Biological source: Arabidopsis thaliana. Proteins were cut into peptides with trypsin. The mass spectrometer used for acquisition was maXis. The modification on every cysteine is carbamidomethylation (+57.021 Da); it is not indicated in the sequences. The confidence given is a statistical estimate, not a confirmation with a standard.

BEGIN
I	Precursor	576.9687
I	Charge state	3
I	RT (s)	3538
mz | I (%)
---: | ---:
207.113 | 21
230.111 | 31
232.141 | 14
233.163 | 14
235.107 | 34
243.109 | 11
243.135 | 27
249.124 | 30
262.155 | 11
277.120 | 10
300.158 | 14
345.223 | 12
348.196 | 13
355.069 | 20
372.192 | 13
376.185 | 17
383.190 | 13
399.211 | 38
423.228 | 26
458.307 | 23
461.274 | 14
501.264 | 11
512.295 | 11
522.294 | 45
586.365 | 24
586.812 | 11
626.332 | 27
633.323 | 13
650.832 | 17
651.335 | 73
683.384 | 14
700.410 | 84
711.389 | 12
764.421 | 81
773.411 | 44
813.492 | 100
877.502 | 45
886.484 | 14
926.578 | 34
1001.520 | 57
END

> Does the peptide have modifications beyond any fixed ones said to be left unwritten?
None to report.

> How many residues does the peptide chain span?
A total of 15 residues.

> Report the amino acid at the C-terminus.
Arginine [R].

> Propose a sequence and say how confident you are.
SVLEEGIDLFNLHSR
Probability correct: 99%

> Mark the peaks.
262.16 y2+
300.16 internal EGI
376.19 internal DLF
399.21 y3+
501.26 y8++
512.30 y4+
626.33 y5+
650.83 y11++
773.41 y6+
886.48 y7+
1001.52 y8+